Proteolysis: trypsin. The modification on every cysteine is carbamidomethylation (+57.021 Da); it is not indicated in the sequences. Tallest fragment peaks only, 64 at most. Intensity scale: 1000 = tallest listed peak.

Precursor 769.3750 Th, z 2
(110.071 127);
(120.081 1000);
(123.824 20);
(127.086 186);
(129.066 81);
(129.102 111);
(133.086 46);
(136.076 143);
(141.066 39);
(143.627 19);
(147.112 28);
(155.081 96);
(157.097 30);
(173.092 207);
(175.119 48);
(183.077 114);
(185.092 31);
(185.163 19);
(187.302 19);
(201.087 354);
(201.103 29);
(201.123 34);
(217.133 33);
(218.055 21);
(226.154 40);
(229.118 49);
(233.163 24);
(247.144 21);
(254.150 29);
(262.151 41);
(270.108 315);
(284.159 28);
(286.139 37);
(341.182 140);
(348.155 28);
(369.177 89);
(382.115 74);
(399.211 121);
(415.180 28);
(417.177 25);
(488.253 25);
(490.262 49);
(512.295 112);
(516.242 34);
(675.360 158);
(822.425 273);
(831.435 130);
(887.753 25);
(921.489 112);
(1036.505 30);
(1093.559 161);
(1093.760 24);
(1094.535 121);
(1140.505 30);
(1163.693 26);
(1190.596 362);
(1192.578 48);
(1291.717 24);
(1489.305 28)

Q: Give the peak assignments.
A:
y1: 175.119
y2: 262.151
y3: 399.211
y4: 512.295
y5: 675.360
y6: 822.425
y7: 921.489
y10: 1190.596
b2: 201.087
b3: 348.155
b2-H2O: 183.077
a2: 173.092
PG-CO internal: 127.086
PG internal: 155.081
VF internal: 247.144
PGD internal: 270.108
PGDV internal: 369.177
FPGD internal: 417.177
PGDVF internal: 516.242
Imm-H: 110.071
Imm-F: 120.081
Imm-Y: 136.076

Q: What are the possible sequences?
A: EAFPGDVFYIHSR (very high)